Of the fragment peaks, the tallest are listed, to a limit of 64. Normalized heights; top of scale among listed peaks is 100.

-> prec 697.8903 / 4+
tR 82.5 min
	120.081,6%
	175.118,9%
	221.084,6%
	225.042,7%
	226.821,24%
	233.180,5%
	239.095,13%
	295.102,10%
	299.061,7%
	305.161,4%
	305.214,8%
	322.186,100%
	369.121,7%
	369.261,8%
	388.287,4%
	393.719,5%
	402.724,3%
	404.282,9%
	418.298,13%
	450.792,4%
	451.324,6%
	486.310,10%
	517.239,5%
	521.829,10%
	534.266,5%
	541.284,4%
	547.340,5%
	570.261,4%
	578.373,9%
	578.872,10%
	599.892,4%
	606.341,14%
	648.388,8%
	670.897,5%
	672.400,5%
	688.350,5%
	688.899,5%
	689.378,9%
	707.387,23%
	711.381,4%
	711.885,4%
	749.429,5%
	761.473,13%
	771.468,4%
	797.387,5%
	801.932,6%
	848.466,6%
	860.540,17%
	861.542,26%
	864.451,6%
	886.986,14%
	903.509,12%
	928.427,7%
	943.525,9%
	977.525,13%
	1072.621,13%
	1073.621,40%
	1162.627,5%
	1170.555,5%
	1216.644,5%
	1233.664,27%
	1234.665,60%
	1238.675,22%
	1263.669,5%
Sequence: [TMTpro]-SVDTPVIGLK[TMTpro]ELMVQHEER (confidence 0.98)
Mods: a TMTpro tag on the N-terminus and a TMTpro tag on K10
Elemental formula: C110[13C]14H208N28[15N]4O37S
Theoretical neutral mass: 2787.5450 Da
Intensity explained: 23%
Neutral mass: 2787.532 Da
Order not shown by the fragments: S1-D3, P5-V6, E11-L12, V14-Q15, H16-E18
Assignments: y1 = 175.118, y4 = 570.261, y6 = 797.387, y7 = 928.427, y9 = 1170.555, y10²⁺ = 801.932, y12²⁺ = 886.986, y13²⁺ = 943.525, b3 = 606.341, b4 = 707.387, b6 = 903.509, b8 = 1073.621, b4-H2O = 689.378, intact tag = 305.214
Looks chimeric with: [TMTpro]-VPNGVSGTVIDVQVFTR (3+, m/z 698.06): b4 = 672.400, y6 = 749.429, b5 = 771.468, y7 = 864.451

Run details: For digestion, trypsin was used. Note that the instrument was Orbitrap Fusion Lumos.